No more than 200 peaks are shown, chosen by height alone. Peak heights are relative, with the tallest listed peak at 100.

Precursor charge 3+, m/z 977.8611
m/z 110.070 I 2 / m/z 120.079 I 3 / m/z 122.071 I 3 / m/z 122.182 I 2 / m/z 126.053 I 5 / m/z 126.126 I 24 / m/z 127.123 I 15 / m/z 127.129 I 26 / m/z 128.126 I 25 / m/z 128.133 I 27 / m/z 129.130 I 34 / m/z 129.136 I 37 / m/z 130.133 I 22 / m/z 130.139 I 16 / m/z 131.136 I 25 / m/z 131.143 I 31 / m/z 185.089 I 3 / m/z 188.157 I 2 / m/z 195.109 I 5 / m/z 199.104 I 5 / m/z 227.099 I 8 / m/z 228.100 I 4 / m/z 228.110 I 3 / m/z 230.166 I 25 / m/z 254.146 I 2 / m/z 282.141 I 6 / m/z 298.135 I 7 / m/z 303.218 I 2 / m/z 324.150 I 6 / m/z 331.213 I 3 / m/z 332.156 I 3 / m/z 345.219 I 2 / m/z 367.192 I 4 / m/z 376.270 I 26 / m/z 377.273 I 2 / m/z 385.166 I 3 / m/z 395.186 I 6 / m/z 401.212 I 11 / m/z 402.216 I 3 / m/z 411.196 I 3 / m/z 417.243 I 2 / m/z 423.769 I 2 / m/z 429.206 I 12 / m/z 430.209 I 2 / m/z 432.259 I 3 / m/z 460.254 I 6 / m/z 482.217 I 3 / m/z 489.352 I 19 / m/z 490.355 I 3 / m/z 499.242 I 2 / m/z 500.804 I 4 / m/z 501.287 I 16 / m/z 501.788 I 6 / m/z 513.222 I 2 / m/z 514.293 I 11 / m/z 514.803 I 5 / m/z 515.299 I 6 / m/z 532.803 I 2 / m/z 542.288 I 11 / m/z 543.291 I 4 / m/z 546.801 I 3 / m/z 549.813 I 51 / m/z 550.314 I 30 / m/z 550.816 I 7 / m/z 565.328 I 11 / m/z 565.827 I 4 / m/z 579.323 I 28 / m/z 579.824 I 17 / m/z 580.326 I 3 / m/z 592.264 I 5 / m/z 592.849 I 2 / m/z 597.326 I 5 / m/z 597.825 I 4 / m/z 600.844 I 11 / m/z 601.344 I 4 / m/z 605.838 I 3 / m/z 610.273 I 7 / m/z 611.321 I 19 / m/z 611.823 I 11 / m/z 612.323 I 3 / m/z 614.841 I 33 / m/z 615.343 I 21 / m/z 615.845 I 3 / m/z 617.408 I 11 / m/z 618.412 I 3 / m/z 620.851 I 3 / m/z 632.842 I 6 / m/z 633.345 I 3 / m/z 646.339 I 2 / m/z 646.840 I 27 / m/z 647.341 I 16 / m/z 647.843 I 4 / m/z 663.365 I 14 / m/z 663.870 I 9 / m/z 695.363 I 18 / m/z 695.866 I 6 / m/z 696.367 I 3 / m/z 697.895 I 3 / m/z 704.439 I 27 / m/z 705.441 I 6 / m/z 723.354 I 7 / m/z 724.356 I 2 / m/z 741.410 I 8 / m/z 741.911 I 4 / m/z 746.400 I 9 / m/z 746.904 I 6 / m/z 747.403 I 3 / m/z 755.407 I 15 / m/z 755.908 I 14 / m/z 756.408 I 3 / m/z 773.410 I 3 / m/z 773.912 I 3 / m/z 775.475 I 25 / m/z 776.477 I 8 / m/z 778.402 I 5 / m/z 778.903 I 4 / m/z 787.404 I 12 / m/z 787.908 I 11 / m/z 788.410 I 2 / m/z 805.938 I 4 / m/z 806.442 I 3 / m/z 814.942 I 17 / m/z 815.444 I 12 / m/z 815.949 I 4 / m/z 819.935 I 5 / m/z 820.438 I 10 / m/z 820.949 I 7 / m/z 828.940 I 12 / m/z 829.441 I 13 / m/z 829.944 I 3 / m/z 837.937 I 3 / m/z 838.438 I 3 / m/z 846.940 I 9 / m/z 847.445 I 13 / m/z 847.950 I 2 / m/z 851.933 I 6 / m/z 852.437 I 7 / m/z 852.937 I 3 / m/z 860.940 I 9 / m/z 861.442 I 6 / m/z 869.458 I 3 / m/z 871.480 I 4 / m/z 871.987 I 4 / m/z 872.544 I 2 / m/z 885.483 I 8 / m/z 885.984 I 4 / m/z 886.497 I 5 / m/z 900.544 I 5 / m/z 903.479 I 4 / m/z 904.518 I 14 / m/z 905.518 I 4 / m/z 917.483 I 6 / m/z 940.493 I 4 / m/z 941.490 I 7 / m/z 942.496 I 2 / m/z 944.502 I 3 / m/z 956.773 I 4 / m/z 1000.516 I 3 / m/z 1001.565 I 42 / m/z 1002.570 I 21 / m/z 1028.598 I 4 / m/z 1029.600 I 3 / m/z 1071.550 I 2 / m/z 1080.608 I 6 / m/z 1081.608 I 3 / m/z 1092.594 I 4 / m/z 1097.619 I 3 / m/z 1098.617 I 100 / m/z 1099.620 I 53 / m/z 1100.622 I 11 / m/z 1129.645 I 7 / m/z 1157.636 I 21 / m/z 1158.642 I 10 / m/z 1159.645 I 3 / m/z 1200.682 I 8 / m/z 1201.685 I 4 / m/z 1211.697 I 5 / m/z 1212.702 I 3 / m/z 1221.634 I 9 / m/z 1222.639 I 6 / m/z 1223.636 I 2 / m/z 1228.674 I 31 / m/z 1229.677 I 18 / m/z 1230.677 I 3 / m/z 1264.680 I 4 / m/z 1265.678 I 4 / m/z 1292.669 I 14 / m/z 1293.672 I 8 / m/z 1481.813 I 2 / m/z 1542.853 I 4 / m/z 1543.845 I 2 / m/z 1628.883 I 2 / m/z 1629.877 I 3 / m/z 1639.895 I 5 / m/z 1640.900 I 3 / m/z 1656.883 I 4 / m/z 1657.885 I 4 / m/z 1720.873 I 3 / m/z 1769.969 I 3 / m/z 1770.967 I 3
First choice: [+229.1629]-TEM[+15.9949]K[+229.1629]QEAPPSFLPPEASQLK[+229.1629]
Posterior probability: 0.99
Elemental formula: C123[13C]12H218N27[15N]3O39S; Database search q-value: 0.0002; Species: Mus musculus; Measured neutral mass: 2930.561 Da; Order not fixed by the main ion series: M3-Q5, P9-S10
Fragment ions: 120.079 (imm. F), 126.126 (reporter), 127.123 (reporter), 127.129 (reporter), 128.126 (reporter), 128.133 (reporter), 129.130 (reporter), 129.136 (reporter), 130.133 (reporter), 130.139 (reporter), 131.136 (reporter), 131.143 (reporter), 185.089 (internal PS), 195.109 (internal PP), 199.104 (internal PE-CO), 227.099 (internal PE), 230.166 (intact tag), 282.141 (internal PPS), 298.135 (internal EAP), 303.218 (a_1), 324.150 (internal PPE), 331.213 (b_1), 332.156 (internal PSF), 376.270 (y_1), 377.273 (y_1 iso1), 385.166 (internal PEAS), 395.186 (internal EAPP), 429.206 (internal PPSF), 430.209 (internal PPSF iso1), 432.259 (a_2), 460.254 (b_2), 482.217 (internal PPEAS), 489.352 (y_2), 490.355 (y_2 iso1), 501.287 (y_7²⁺), 501.788 (y_7²⁺ iso1), 513.222 (internal PEASQ), 542.288 (internal PPSFL), 543.291 (b_3-CH4SO), 546.801 (b_5²⁺), 549.813 (y_8²⁺), 550.314 (y_8²⁺ iso1), 550.816 (y_8²⁺ iso2), 610.273 (internal PPEASQ), 611.321 (b_6²⁺), 611.823 (b_6²⁺ iso1), 612.323 (b_6²⁺ iso2), 617.408 (y_3), 618.412 (y_3 iso1), 633.345 (internal M[+15.9949]K[+229.1629]Q), 646.840 (b_7²⁺), 647.341 (b_7²⁺ iso1), 647.843 (b_7²⁺ iso2), 695.363 (b_8²⁺), 695.866 (b_8²⁺ iso1), 696.367 (b_8²⁺ iso2), 704.439 (y_4), 705.441 (y_4 iso1), 775.475 (y_5), 776.477 (y_5 iso1), 778.402 (b_10-H2O²⁺), 778.903 (b_10-H2O²⁺ iso1), 787.404 (b_10²⁺), 787.908 (b_10²⁺ iso1), 788.410 (b_10²⁺ iso2), 851.933 (b_11-H2O²⁺), 852.437 (b_11-H2O²⁺ iso1), 852.937 (b_11-H2O²⁺ iso2), 860.940 (b_11²⁺), 861.442 (b_11²⁺ iso1), 900.544 (b_4-CH4SO), 904.518 (y_6), 905.518 (y_6 iso1), 917.483 (b_12²⁺), 1001.565 (y_7), 1002.570 (y_7 iso1), 1028.598 (b_5-CH4SO), 1029.600 (b_5-CH4SO iso1), 1080.608 (y_8-H2O), 1081.608 (y_8-H2O iso1), 1092.594 (b_5), 1098.617 (y_8), 1099.620 (y_8 iso1), 1100.622 (y_8 iso2), 1157.636 (b_6-CH4SO), 1158.642 (b_6-CH4SO iso1), 1159.645 (b_6-CH4SO iso2), 1211.697 (y_9), 1212.702 (y_9 iso1), 1221.634 (b_6), 1222.639 (b_6 iso1), 1223.636 (b_6 iso2), 1228.674 (b_7-CH4SO), 1229.677 (b_7-CH4SO iso1), 1230.677 (b_7-CH4SO iso2), 1264.680 (a_7), 1265.678 (a_7 iso1), 1292.669 (b_7), 1293.672 (b_7 iso1), 1542.853 (y_12), 1543.845 (y_12 iso1), 1639.895 (y_13), 1640.900 (y_13 iso1), 1656.883 (b_11-CH4SO), 1657.885 (b_11-CH4SO iso1), 1720.873 (b_11)

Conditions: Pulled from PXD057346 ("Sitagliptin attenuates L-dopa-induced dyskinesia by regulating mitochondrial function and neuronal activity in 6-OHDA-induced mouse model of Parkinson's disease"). The sample analysed here came from Mus musculus. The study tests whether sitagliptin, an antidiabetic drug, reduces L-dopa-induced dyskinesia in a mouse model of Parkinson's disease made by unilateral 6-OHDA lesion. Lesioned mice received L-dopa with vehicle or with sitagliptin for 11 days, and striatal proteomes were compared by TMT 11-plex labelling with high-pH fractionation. Sample details: run type: fraction series; material: striatum; mixed conditions: vehicle + L-dopa and sitagliptin + L-dopa; fraction: fraction 05. The protease here was trypsin. Mass spectrometer Orbitrap Exploris 240, fragmentation HCD.